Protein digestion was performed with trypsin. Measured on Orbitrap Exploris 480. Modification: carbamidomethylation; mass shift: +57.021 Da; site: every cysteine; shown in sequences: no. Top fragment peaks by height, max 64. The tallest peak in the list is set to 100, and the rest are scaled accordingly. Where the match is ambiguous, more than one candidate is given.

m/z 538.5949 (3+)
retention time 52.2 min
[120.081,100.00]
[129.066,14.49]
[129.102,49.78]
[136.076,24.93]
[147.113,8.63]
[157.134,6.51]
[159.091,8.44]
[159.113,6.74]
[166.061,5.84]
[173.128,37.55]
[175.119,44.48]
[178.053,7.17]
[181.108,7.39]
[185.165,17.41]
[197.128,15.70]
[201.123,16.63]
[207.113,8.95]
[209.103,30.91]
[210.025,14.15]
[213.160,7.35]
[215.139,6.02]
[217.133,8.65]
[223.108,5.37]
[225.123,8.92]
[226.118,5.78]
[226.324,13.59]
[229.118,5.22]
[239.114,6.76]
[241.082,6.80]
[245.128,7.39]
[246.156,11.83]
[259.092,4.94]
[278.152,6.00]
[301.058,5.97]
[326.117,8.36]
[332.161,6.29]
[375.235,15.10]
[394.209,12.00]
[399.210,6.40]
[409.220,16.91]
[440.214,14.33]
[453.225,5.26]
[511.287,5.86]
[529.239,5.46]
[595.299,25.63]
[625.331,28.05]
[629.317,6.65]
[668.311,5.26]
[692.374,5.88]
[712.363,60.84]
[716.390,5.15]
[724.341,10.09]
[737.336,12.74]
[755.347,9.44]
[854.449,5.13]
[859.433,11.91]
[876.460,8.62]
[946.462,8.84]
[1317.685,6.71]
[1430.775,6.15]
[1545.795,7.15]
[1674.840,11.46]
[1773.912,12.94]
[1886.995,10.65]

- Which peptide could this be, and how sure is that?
  1. AHPFSQSFSSYSIR [very strong]

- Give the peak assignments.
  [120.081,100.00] imm. F
[129.066,14.49] n/a
[129.102,49.78] n/a
[136.076,24.93] imm. Y
[147.113,8.63] n/a
[157.134,6.51] n/a
[159.091,8.44] n/a
[159.113,6.74] n/a
[166.061,5.84] n/a
[173.128,37.55] internal SI-CO
[175.119,44.48] y1
[178.053,7.17] n/a
[181.108,7.39] a2
[185.165,17.41] n/a
[197.128,15.70] n/a
[201.123,16.63] internal SI
[207.113,8.95] n/a
[209.103,30.91] b2
[210.025,14.15] n/a
[213.160,7.35] n/a
[215.139,6.02] n/a
[217.133,8.65] internal PF-CO
[223.108,5.37] n/a
[225.123,8.92] n/a
[226.118,5.78] n/a
[226.324,13.59] n/a
[229.118,5.22] n/a
[239.114,6.76] n/a
[241.082,6.80] n/a
[245.128,7.39] internal PF
[246.156,11.83] n/a
[259.092,4.94] n/a
[278.152,6.00] n/a
[301.058,5.97] n/a
[326.117,8.36] n/a
[332.161,6.29] internal PFS
[375.235,15.10] y3
[394.209,12.00] n/a
[399.210,6.40] n/a
[409.220,16.91] n/a
[440.214,14.33] n/a
[453.225,5.26] b4
[511.287,5.86] n/a
[529.239,5.46] n/a
[595.299,25.63] n/a
[625.331,28.05] y5
[629.317,6.65] n/a
[668.311,5.26] b6
[692.374,5.88] n/a
[712.363,60.84] y6
[716.390,5.15] n/a
[724.341,10.09] n/a
[737.336,12.74] b7-H2O
[755.347,9.44] b7
[854.449,5.13] n/a
[859.433,11.91] y7
[876.460,8.62] n/a
[946.462,8.84] y8
[1317.685,6.71] n/a
[1430.775,6.15] n/a
[1545.795,7.15] n/a
[1674.840,11.46] n/a
[1773.912,12.94] n/a
[1886.995,10.65] n/a

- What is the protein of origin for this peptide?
  Tumor protein D52-like 2, isoform CRA_b (Tpd52l2, A6KM07), residues 160 to 173.

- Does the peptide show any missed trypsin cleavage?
  It has none.